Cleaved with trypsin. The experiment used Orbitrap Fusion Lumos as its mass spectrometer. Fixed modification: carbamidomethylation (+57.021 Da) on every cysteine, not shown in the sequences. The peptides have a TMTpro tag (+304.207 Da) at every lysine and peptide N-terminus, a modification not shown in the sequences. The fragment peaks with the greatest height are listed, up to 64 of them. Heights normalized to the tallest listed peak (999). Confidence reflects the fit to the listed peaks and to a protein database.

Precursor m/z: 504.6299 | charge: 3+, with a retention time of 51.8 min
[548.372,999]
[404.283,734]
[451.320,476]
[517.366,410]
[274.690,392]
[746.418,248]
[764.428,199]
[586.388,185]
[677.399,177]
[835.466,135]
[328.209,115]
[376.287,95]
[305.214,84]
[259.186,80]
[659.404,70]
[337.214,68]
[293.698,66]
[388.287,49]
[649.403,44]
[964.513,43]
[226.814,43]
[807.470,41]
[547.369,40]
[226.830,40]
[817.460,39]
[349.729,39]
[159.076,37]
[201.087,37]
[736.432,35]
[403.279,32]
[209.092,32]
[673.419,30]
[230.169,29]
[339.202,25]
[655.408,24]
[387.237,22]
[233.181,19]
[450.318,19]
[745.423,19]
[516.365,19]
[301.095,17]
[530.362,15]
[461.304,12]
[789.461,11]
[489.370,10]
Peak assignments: 451.320: y1 | 548.372: y2 | 274.690: y2^2 | 404.283: b1 | 517.366: b2 | 677.399: b3 | 764.428: b4 | 835.466: b5 | 964.513: b6 | 530.362: y2-H2O | 659.404: y3-H2O | 746.418: b4-H2O | 817.460: b5-H2O | 376.287: a1 | 489.370: a2 | 649.403: a3 | 736.432: a4 | 807.470: a5 | 159.076: int SA | 201.087: int AE | 305.214: intact tag
ID: VICSAEPK
Probability: 99%
Molecular formula: C54[13C]14H116N12[15N]4O19S | Matched intensity: 81% | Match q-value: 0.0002